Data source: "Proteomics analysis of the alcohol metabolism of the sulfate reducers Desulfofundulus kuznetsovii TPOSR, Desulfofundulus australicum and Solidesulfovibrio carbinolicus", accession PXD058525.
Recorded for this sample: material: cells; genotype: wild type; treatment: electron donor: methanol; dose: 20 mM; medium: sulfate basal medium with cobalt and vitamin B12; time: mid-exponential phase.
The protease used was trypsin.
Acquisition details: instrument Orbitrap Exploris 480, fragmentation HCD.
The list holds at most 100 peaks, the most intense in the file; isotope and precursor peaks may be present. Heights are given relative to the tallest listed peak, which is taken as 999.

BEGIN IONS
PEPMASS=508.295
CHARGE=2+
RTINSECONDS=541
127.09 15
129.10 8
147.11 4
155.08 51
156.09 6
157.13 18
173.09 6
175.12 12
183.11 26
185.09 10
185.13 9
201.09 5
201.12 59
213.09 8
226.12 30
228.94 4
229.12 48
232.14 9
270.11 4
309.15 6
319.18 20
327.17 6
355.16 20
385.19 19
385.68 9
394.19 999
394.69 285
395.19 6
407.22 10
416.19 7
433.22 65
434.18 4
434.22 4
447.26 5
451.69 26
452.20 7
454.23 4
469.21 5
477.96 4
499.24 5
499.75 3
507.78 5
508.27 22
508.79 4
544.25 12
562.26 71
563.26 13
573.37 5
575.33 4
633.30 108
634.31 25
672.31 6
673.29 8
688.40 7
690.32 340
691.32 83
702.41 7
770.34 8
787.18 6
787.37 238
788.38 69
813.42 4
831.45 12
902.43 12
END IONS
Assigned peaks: 147.11 y1 +K; 573.37 y5; 702.41 y6 +E; 831.45 y7 +E; 185.13 b2 +LA; 129.10 y1-H2O; 407.22 y7-H2O++; 157.13 a2
Candidates: {"LAEEGKIQK": 0.60, "something else": 0.40}
Probably mixed in: LDPGAENSGR, 2+, precursor 508.25. Ions: 175.12 y1; 229.12 b2; 232.14 y2; 319.18 y3; 433.22 y4; 454.23 b5; 562.26 y5; 633.30 y6; 690.32 y7; 787.37 y8